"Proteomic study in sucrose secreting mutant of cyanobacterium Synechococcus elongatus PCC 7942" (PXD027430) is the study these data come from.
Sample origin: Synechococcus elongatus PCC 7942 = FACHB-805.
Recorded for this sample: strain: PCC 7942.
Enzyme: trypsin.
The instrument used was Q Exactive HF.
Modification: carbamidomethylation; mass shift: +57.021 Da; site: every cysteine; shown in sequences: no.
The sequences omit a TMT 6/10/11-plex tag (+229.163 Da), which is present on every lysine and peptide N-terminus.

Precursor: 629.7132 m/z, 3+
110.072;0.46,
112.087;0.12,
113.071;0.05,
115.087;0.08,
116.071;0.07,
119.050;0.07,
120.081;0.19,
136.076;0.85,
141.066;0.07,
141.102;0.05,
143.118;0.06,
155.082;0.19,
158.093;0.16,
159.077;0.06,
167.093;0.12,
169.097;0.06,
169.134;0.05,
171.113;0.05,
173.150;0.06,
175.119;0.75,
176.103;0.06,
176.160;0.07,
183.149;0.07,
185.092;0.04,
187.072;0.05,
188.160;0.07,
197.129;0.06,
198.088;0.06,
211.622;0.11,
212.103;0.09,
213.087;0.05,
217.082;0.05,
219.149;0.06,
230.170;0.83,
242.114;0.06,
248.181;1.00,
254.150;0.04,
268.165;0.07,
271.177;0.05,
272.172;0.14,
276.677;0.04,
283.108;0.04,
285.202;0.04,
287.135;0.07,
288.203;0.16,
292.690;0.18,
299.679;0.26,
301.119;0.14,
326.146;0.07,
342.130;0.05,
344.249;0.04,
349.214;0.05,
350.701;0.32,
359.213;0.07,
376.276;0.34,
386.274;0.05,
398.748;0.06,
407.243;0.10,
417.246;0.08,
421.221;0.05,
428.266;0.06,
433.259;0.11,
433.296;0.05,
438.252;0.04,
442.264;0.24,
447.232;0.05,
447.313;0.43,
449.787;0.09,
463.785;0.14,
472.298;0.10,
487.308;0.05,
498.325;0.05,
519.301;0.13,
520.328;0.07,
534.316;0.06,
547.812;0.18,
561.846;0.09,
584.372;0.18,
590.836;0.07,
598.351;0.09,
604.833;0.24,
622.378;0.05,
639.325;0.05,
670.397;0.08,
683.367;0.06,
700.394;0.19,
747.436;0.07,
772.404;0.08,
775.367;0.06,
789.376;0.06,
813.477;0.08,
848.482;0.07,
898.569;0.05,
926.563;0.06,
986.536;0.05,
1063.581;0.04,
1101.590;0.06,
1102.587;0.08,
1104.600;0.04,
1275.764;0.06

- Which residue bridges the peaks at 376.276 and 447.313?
  Gap 71.037: alanine (A), residue mass 71.037.

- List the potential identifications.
  RAGADLILTYHAK (almost certain, 99%)

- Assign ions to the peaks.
  136.08	Imm-Y
230.17	intact tag
110.07	Imm-H
447.31	y2
376.28	y1
350.70	b5^2
700.39	b5
292.69	y3^2
584.37	y3
463.79	b7^2
112.09	Imm-R-NH3
407.24	b6^2
561.85	b9-H2O^2
813.48	b6
747.44	y4
520.33	b8^2
848.48	y5
926.56	b7
683.37	b5-NH3
386.27	b1
898.57	a7

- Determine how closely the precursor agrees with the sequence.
  Error +1.8 ppm vs. calculated m/z 629.7121.

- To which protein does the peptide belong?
  Delta-aminolevulinic acid dehydratase (hemB, P43087), residues 307 to 319.